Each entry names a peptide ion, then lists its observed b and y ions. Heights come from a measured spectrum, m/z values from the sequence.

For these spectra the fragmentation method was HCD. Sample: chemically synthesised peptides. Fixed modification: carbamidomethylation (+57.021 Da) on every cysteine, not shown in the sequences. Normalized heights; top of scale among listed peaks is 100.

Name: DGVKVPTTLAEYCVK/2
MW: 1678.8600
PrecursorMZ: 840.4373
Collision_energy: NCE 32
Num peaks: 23
147.11 6 y1
173.06 3 b2
246.18 5 y2
272.12 23 b3
400.22 19 b4
406.21 13 y3
491.78 2 b10^2
499.29 81 b5
569.28 21 y4
591.30 5 y10^2
698.32 9 y5
704.88 4 y12^2
769.35 11 y6
782.92 1 y14^2
798.44 2 b8
882.44 5 y7
982.56 1 b10
983.49 5 y8
1084.53 4 y9
1111.60 2 b11
1181.59 100 y10
1280.66 14 y11
1408.75 3 y12

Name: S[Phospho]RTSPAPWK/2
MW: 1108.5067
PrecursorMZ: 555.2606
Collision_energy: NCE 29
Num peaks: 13
147.11 52 y1
333.19 25 y2
340.64 3 b6^2
389.17 5 b7^2
430.24 100 y3
471.76 30 y8^2
512.19 5 b4
598.33 9 y5
680.28 66 b6
685.37 5 y6
777.33 3 b7
786.41 11 y7
963.41 16 b8

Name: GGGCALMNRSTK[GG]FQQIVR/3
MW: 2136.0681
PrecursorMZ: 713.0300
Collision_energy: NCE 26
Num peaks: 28
115.05 3 b2
172.07 3 b3
175.12 5 y1
274.19 3 y2
332.10 8 b4
387.27 3 y3
403.14 13 b5
515.33 5 y4
516.22 11 b6
516.80 2 y7^2
643.39 10 y5
647.26 3 b7
674.32 8 b12^2
688.89 6 y10^2
745.91 37 y11^2
747.85 4 b13^2
790.46 20 y6
811.43 100 y12^2
867.98 87 y13^2
903.49 85 y14^2
917.41 3 b9
932.45 2 b16^2
981.99 2 b17^2
983.51 11 y15^2
1004.44 2 b10
1012.02 7 y16^2
1032.59 3 y7
1105.49 3 b11